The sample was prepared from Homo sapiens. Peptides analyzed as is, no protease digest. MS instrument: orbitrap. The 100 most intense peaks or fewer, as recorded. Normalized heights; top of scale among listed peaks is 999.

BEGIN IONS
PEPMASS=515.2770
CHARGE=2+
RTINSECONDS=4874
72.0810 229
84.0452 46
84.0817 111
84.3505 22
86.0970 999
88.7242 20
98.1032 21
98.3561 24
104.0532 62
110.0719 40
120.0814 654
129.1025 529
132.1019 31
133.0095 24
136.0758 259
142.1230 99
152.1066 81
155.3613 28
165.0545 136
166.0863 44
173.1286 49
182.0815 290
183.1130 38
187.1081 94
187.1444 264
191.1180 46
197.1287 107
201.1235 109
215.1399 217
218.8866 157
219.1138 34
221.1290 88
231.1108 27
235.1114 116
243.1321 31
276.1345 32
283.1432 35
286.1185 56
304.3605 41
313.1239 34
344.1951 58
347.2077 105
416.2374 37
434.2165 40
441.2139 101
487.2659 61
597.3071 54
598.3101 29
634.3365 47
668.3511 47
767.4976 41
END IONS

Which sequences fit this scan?
LTFAGVKMY
Confidence: near certain, 99%

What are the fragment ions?
72.0810 V immonium; 84.0817 K-NH3 immonium; 86.0970 L/I immonium; 104.0532 M immonium; 120.0814 F immonium; 136.0758 Y immonium; 182.0815 y1; 187.1444 a2; 191.1180 int(FA-CO); 197.1287 b2-H2O; 215.1399 b2; 219.1138 int(FA); 276.1345 int(FAG); 313.1239 y2; 344.1951 b3-H2O; 441.2139 y3; 597.3071 y5; 598.3101 y5 isotope; 668.3511 y6

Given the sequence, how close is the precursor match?
Expected m/z 515.2755; deviation +2.9 ppm.